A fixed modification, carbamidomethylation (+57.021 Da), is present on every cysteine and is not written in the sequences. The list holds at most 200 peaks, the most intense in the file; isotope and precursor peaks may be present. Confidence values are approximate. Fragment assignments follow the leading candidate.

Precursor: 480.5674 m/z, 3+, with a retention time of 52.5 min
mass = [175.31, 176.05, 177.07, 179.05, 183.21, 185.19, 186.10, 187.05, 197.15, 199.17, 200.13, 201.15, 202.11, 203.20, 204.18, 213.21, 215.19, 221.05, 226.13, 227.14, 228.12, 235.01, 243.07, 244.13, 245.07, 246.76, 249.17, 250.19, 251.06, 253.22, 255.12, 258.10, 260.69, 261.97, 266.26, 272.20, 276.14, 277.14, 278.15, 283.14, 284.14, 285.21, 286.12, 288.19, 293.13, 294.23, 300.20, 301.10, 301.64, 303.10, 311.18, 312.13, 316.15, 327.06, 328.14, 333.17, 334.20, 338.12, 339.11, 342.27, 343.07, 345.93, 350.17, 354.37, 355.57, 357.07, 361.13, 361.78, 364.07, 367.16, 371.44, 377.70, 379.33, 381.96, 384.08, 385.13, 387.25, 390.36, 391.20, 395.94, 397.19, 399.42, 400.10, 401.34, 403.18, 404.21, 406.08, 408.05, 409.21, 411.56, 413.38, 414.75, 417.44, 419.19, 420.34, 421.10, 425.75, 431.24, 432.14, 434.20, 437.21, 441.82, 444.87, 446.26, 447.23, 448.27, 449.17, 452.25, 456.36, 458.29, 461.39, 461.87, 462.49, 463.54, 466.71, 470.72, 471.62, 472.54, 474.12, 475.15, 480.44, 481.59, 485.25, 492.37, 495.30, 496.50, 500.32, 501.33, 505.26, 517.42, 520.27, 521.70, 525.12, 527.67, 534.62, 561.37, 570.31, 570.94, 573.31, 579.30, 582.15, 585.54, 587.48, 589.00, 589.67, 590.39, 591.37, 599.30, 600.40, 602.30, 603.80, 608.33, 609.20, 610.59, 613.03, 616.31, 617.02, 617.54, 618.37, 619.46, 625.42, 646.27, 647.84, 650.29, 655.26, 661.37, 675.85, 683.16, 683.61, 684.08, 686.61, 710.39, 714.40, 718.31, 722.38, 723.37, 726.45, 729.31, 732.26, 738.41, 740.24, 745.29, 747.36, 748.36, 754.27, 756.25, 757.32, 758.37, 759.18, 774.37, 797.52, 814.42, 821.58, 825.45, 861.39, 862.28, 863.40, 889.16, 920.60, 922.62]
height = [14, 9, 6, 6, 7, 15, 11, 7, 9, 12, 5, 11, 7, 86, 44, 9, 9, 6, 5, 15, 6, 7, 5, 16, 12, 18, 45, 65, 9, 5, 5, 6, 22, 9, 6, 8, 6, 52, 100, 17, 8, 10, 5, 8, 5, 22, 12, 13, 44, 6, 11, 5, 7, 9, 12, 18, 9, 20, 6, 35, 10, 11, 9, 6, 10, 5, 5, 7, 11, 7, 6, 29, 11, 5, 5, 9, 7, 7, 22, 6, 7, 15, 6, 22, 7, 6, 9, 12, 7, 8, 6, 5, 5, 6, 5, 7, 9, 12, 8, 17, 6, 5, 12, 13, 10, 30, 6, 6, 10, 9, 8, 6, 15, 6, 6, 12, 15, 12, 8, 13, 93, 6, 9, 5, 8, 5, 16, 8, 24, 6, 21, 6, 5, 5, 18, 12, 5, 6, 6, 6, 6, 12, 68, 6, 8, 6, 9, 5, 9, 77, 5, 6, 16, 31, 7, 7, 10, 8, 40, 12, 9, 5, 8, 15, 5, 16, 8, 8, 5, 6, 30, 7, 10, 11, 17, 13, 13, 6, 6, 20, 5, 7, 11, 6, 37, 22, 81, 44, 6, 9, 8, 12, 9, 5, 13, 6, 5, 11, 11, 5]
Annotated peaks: no ion series assigned
Suggested sequence: no confident match

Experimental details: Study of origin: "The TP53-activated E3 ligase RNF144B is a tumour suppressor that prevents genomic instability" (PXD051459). The sample derives from Mus musculus. Sample conditions: material: oncogene-expressing (E1A, HRas G12V) mouse embryonic fibroblasts; genotype: Rnf144b knockdown (shRNA); medium: DMEM with 10% FBS. The proteins were cleaved with trypsin. Instrument: Orbitrap Eclipse (fragmentation by HCD). Fragment m/z values are accurate only to about 0.5.